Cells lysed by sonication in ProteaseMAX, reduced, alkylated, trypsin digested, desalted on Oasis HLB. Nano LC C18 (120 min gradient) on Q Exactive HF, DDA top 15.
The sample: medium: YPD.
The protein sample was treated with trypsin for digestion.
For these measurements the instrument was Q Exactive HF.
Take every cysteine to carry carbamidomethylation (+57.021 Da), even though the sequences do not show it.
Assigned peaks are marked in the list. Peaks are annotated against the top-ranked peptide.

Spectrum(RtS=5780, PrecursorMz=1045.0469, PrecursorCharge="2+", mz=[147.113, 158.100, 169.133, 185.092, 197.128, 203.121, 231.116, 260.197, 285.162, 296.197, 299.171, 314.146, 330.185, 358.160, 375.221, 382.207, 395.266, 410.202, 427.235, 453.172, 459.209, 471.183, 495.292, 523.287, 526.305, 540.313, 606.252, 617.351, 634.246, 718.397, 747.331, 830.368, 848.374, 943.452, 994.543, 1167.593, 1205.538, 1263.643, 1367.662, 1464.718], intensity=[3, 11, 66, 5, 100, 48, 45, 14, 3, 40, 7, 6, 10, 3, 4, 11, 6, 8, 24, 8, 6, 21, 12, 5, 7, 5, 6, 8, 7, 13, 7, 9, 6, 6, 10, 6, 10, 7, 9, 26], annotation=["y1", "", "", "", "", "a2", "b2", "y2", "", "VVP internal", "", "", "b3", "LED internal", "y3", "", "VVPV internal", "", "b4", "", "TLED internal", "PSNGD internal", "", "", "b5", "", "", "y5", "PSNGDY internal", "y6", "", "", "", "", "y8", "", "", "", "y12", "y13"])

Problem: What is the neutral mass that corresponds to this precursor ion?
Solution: Mass (neutral) 2088.079 Da, computed as (m/z − 1.00728) × 2.

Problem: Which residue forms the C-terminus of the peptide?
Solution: Lysine [K].

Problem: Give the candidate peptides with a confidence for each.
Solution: MVVPVVPSNGDYLTLEDIK (prob. 0.99)

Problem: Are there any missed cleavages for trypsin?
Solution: No, none.

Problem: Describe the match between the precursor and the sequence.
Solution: Taking 1045.0479 as the calculated m/z, the error equals -1.0 ppm.